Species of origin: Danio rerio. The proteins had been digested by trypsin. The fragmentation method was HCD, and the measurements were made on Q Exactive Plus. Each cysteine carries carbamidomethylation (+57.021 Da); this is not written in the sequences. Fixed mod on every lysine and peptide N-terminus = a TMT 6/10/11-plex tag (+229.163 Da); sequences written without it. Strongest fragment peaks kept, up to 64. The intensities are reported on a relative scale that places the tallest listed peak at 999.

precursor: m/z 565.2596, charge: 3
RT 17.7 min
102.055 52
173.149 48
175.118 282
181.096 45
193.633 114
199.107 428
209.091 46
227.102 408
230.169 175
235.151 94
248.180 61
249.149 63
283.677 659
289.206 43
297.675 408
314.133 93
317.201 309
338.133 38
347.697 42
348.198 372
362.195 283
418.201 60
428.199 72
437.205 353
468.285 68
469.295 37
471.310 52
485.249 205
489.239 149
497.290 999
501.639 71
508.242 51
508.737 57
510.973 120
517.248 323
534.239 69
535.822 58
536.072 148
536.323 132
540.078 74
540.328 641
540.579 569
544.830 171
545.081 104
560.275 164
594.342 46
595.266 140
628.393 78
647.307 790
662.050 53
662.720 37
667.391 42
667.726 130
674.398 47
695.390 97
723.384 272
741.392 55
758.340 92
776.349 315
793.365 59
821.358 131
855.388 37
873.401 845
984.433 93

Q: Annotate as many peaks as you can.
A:
mz,ion
175.118,y1
418.201,y3
489.239,y4
560.275,y5
647.307,y6
776.349,y7
873.401,y8
437.205,y8(2+)
317.201,b1
595.266,b3
821.358,b5
758.340,y7-18
855.388,y8-18
428.199,y8-18(2+)
984.433,y9-18
497.290,b3-98
594.342,b4-98
723.384,b5-98
289.206,a1
793.365,a5
199.107,int. PE-28
209.091,int. PE-18
227.102,int. PE
314.133,int. PES
102.055,immonium E
230.169,cleaved tag

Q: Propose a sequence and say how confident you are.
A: SPT[Phospho]PEPESAAQDR (95%)

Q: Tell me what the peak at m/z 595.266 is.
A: For m/z 595.266, the assignment is b3: the first 3 residues (SPT), charge 1+.

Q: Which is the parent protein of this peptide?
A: Band 4.1-like protein 2 isoform X1 (wu:fi46h04, A0AC58I782), residues 819 to 831.

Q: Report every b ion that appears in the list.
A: b1, b3 and b5.

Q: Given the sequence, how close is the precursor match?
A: The calculated m/z equals 565.2592; accordingly, the error equals +0.6 ppm.